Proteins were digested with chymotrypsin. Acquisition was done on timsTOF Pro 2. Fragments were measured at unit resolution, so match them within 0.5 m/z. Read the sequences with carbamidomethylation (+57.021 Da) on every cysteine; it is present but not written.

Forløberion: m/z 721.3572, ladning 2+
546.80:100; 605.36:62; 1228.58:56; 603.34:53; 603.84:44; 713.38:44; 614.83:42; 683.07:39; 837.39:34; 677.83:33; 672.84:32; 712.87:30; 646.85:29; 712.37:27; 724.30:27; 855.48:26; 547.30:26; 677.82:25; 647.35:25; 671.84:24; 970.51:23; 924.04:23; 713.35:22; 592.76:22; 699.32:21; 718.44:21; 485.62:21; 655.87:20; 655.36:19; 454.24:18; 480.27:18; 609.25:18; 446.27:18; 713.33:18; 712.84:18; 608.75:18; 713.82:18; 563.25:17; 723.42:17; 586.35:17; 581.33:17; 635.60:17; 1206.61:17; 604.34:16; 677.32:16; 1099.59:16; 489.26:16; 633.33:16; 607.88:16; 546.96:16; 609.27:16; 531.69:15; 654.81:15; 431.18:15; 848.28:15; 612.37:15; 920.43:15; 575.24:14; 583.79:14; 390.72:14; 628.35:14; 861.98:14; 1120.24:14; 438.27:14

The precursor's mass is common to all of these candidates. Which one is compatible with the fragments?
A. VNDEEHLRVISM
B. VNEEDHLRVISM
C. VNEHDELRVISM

Candidate B. Count of matched b and y ions: 11 for A, 14 for B and 12 for C.

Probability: 0.99
Assigned peaks: 546.80 b9(2+); 605.36 y5; 1228.58 y10; 603.34 b10(2+); 614.83 y10(2+); 837.39 b7; 712.37 prec-H2O(2+); 724.30 b6; 855.48 y7; 671.84 y11(2+); 970.51 y8; 718.44 y6; 454.24 b4-H2O; 1099.59 y9